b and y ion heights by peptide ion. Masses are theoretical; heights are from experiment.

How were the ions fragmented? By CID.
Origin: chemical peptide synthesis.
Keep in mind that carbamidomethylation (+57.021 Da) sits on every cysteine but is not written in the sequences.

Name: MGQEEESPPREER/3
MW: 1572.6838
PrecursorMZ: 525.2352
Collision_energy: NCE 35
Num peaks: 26
175.119 1 y1
189.069 2 b2
217.106 1 y3(2+)
295.156 1 y4(2+)
304.162 6 y2
317.128 5 b3
343.683 1 y5(2+)
392.209 19 y6(2+)
433.204 1 y3
435.725 19 y7(2+)
446.170 4 b4
500.246 11 y8(2+)
564.768 31 y9(2+)
571.251 1 b10(2+)
575.213 3 b5
629.289 34 y10(2+)
635.772 4 b11(2+)
686.358 1 y5
693.318 22 y11(2+)
700.293 1 b12(2+)
704.256 7 b6
721.829 100 y12(2+)
791.288 2 b7
870.443 1 y7
1141.494 1 b10
1270.537 1 b11

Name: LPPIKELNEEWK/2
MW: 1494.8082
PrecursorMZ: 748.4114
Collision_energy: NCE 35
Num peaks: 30
211.144 1 b2
308.197 2 b3
333.192 11 y2
396.255 1 b7(2+)
409.706 1 y6(2+)
421.281 5 b4
453.276 1 b8(2+)
462.235 2 y3
474.227 1 y7(2+)
538.275 3 y8(2+)
549.376 3 b5
582.319 1 b10(2+)
591.277 2 y4
594.817 1 y9(2+)
643.343 48 y10(2+)
675.359 3 b11(2+)
678.419 2 b6
691.869 100 y11(2+)
705.320 6 y5
791.503 4 b7
818.404 6 y6
905.545 2 b8
947.447 18 y7
1034.588 4 b9
1075.542 13 y8
1163.631 14 b10
1188.626 9 y9
1285.679 48 y10
1349.710 4 b11
1382.731 1 y11

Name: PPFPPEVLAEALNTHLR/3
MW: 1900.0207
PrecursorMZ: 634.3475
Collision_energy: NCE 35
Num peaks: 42
175.119 1 y1
195.113 1 b2
213.135 2 y3(2+)
263.658 2 y4(2+)
288.203 13 y2
320.680 5 y5(2+)
342.181 9 b3
377.222 10 y6(2+)
412.741 17 y7(2+)
425.262 21 y3
439.234 27 b4
477.262 8 y8(2+)
512.780 10 y9(2+)
526.310 33 y4
536.287 2 b5
569.322 12 y10(2+)
618.857 3 y11(2+)
640.353 46 y5
665.329 17 b6
683.378 1 y12(2+)
731.904 17 y13(2+)
753.437 55 y6
764.398 66 b7
780.431 100 y14(2+)
807.420 30 b15(2+)
824.474 35 y7
853.965 26 y15(2+)
863.962 27 b16(2+)
877.482 60 b8
902.491 26 y16(2+)
948.519 29 b9
953.516 36 y8
1024.553 15 y9
1077.562 25 b10
1137.637 3 y10
1148.599 23 b11
1236.706 1 y11
1261.683 4 b12
1375.726 2 b13
1462.801 1 y13
1476.773 1 b14
1559.854 1 y14

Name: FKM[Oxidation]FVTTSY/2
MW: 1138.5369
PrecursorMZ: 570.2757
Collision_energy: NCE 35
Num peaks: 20
182.081 13 y1
269.113 41 y2
276.171 8 b2
335.175 1 b5(2+)
370.161 12 y3
385.699 1 b6(2+)
423.206 7 b3
436.223 3 b7(2+)
471.209 65 y4
479.739 15 b8(2+)
496.742 1 y8(2+)
570.274 1 b4
570.277 1 y5
669.343 100 b5
717.345 4 y6
770.391 25 b6
864.381 8 y7
871.438 25 b7
958.470 21 b8
992.476 1 y8

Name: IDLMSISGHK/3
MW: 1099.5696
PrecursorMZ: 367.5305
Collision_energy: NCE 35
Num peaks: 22
142.589 1 y2(2+)
147.113 3 y1
171.100 1 y3(2+)
214.616 4 y4(2+)
229.118 21 b2
271.158 2 y5(2+)
284.172 1 y2
314.674 4 y6(2+)
341.193 4 y3
342.202 3 b3
380.195 11 y7(2+)
428.225 25 y4
436.737 75 y8(2+)
473.243 13 b4
477.739 1 b9(2+)
494.250 100 y9(2+)
541.309 3 y5
560.275 4 b5
628.341 10 y6
673.359 1 b6
759.382 3 y7
760.391 1 b7

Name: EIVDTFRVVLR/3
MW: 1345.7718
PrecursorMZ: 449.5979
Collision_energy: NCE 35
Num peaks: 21
175.119 2 y1
194.139 1 y3(2+)
243.134 4 b2
243.674 4 y4(2+)
288.203 9 y2
321.724 7 y5(2+)
342.202 1 b3
387.271 11 y3
395.258 27 y6(2+)
431.227 3 b7(2+)
445.782 1 y7(2+)
486.340 12 y4
503.296 100 y8(2+)
530.295 1 b9(2+)
552.830 40 y9(2+)
558.277 1 b5
586.837 1 b10(2+)
609.372 1 y10(2+)
642.441 1 y5
960.515 1 b8
1104.652 1 y9

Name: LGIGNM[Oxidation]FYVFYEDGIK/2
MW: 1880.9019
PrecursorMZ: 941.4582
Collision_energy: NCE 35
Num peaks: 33
284.197 1 b3
317.218 11 y3
341.218 1 b4
432.245 9 y4
455.261 2 b5
485.748 1 y8(2+)
561.288 19 y5
567.279 2 y9(2+)
602.297 4 b6
714.331 8 y11(2+)
724.351 48 y6
749.365 7 b7
771.353 6 y12(2+)
799.863 7 y13(2+)
856.405 58 y14(2+)
871.420 100 y7
884.916 16 y15(2+)
912.428 10 b8
970.488 68 y8
1011.497 21 b9
1133.551 63 y9
1158.565 12 b10
1280.620 61 y10
1321.629 6 b11
1427.655 17 y11
1450.671 3 b12
1541.698 10 y12
1565.698 13 b13
1598.720 14 y13
1622.720 4 b14
1711.804 1 y14
1735.804 5 b15
1768.825 1 y15

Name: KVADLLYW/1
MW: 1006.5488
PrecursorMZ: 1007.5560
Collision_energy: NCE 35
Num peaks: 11
299.208 1 b3
368.160 4 y2
414.235 8 b4
481.245 2 y3
527.319 9 b5
594.329 2 y4
640.403 47 b6
709.356 1 y5
780.393 1 y6
803.466 100 b7
879.461 2 y7

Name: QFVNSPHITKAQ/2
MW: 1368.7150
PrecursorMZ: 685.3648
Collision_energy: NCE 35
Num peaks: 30
218.114 13 y2
276.134 10 b2
346.208 26 y3
349.203 3 y6(2+)
375.203 21 b3
397.730 6 y7(2+)
441.246 4 y8(2+)
447.256 81 y4
462.240 1 b8(2+)
489.246 8 b4
498.267 14 y9(2+)
512.764 3 b9(2+)
547.801 26 y10(2+)
560.340 34 y5
576.278 16 b5
576.812 16 b10(2+)
612.330 100 b11(2+)
621.336 15 y11(2+)
673.330 1 b6
697.399 11 y6
794.452 95 y7
810.389 10 b7
881.484 36 y8
923.473 48 b8
995.527 52 y9
1024.521 21 b9
1094.595 36 y10
1152.616 16 b10
1223.653 18 b11
1241.664 1 y11

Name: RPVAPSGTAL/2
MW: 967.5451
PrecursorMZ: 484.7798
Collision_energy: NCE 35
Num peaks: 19
203.139 12 y2
254.161 2 b2
261.163 1 b5(2+)
304.187 1 y3
353.230 5 b3
361.208 4 y4
383.714 21 b8(2+)
419.233 100 b9(2+)
424.267 19 b4
448.240 1 y5
521.319 1 b5
545.293 16 y6
608.352 5 b6
616.330 5 y7
665.373 3 b7
715.398 1 y8
766.421 27 b8
812.451 1 y9
837.458 24 b9